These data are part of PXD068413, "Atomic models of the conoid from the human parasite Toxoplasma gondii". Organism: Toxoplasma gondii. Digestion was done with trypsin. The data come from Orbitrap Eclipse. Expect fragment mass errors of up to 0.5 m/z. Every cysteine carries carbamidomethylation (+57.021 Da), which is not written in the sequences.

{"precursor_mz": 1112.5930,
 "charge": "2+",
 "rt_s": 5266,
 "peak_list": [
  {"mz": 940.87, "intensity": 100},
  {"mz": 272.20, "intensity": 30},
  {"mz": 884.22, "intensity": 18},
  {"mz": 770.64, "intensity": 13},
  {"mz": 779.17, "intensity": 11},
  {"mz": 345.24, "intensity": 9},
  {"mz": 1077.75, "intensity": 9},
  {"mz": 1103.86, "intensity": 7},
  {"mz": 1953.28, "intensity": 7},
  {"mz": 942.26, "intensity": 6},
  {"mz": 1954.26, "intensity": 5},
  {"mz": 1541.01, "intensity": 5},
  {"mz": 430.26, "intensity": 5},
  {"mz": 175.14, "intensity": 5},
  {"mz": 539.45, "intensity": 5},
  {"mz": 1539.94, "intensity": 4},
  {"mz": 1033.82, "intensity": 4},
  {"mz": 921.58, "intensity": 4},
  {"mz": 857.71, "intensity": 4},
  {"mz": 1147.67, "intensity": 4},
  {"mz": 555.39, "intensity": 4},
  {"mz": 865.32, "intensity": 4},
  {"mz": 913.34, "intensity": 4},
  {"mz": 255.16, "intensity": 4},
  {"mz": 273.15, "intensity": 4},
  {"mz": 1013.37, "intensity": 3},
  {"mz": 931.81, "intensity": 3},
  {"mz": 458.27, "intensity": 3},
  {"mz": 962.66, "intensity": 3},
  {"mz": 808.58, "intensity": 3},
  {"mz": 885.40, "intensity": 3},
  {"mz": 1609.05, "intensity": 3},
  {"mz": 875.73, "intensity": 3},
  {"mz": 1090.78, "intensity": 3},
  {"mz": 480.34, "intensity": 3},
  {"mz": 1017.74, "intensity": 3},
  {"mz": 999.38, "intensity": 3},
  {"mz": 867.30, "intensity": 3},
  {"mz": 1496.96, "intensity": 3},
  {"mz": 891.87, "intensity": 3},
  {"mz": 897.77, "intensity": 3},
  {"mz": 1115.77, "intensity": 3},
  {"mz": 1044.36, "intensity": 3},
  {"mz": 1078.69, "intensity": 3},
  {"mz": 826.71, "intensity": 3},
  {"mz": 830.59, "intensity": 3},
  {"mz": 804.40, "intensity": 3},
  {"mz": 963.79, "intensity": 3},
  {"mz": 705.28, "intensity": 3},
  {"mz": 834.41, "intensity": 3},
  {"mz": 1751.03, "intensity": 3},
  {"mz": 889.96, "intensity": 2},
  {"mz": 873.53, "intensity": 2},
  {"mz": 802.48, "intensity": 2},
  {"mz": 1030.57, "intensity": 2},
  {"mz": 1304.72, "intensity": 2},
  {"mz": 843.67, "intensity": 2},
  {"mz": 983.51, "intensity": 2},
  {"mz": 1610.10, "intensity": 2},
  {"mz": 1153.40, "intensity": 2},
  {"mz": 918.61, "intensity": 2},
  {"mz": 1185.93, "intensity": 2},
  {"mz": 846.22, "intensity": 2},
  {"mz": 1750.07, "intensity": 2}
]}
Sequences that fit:
1) SAADIPLPPVADRLPFYEPR	0.99
Monoisotopic mass: 2223.1688 Da; Precursor error: +1.2 ppm; Explained intensity: 63%; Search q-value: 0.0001; Protein's organism: Toxoplasma gondii; Stretches of unproven order: S1-A2, A3-D4, P8-D12, P15-E18
Marked peaks:
y1 +R	175.14
y2 +P	272.20
y6	808.58
y7 +L	921.58
y8 +R	1077.75
y13^2	779.17
y15^2 +PL	884.22
y16^2 +I	940.87
y18^2 +AD	1033.82
b4	345.24
b5 +I	458.27
b6 +P	555.39
b12	1147.67
y2-NH3	255.16
y13-NH3	1539.94
y15-NH3	1750.07
b15-NH3	1496.96
a5	430.26
parent-H2O^2	1103.86
y8+i	1078.69
y13-NH3+i	1541.01
y15-NH3+i	1751.03